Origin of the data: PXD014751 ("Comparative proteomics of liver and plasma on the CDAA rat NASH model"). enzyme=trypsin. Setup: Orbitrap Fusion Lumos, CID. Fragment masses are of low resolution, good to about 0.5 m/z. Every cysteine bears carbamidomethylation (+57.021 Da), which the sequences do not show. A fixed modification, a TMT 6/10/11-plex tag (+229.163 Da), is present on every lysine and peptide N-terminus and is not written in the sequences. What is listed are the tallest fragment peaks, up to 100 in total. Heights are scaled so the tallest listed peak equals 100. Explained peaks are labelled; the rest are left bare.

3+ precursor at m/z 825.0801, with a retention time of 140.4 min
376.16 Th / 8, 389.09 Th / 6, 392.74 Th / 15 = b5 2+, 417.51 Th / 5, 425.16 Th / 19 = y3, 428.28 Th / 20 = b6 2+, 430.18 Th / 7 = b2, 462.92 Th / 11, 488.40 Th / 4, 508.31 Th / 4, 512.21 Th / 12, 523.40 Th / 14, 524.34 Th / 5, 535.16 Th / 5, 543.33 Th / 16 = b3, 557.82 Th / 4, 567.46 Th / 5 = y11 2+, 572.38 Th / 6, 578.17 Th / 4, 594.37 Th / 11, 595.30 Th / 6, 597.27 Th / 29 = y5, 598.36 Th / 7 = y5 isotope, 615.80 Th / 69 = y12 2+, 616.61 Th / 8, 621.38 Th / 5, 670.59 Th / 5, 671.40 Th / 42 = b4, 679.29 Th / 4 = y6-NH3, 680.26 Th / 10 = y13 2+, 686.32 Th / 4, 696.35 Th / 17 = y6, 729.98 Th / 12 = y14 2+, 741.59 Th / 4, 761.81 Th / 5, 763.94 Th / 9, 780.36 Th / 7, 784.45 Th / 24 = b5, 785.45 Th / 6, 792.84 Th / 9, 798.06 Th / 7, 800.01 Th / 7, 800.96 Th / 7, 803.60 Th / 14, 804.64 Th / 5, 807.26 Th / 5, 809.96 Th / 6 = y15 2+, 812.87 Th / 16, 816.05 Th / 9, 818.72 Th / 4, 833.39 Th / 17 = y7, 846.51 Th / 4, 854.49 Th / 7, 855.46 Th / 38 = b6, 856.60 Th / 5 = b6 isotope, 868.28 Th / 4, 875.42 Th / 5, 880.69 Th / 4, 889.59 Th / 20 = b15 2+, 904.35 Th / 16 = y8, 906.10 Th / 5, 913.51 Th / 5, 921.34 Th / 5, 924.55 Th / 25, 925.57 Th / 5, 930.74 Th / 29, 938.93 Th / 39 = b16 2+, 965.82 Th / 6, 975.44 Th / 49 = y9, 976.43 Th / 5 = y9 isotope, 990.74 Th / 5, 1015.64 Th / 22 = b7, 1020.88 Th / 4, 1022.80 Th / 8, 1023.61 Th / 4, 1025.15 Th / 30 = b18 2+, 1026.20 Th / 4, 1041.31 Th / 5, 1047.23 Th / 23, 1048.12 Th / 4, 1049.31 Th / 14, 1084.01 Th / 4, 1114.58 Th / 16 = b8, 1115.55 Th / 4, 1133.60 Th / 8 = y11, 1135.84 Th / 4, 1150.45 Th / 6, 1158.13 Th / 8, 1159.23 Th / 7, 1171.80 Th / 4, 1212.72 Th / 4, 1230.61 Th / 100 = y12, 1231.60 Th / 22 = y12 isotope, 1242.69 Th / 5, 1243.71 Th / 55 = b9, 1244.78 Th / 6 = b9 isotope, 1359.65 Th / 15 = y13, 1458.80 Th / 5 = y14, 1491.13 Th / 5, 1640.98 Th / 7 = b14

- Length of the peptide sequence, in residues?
  21 residues in total.

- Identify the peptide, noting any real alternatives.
  EALQLACVEPSAAAHVGDSYR (99%)